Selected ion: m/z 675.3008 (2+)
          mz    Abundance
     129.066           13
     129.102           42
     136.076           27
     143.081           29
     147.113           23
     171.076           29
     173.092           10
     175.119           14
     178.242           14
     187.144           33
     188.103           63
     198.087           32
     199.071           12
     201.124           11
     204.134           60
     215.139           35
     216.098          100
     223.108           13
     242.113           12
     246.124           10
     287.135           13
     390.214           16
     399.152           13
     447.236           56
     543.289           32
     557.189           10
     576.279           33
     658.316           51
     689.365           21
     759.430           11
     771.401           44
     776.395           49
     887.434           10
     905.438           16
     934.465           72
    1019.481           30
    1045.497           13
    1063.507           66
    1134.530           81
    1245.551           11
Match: NTDNESLEGWGK (almost certain)
Modified residues: none; Calculated monoisotopic mass: 1348.5895 Da; Mass error: -1.8 ppm; Backbone bonds with an ion: 10 of 11; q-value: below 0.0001; Precursor neutral mass: 1348.587 Da; Stretches of unproven order: N1-T2
What each peak is: 129.10 y1-H2O | 147.11 y1 | 188.10 a2 | 198.09 b2-H2O | 199.07 b2-NH3 | 201.12 internal SL | 204.13 y2 | 216.10 b2 | 390.21 y3 | 447.24 y4 | 557.19 b5-NH3 | 576.28 y5 | 689.37 y6 | 776.40 y7 | 887.43 y8-H2O | 905.44 y8 | 1019.48 y9

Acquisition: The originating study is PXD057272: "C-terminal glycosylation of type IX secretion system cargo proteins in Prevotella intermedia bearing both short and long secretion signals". This one is from Prevotella intermedia ATCC 25611 = DSM 20706. The study characterises C-terminal glycosylation and signal cleavage of type IX secretion system cargo proteins in Prevotella intermedia, which carry short or long C-terminal signal domains. Membrane and outer membrane vesicle fractions were partially deglycosylated, separated by SDS-PAGE into gel segments and analysed by LC-MS/MS; culture fluid proteins below 10 kDa were analysed to locate cleavage sites. Digestion protease: trypsin. Which instrument? Orbitrap Fusion Lumos.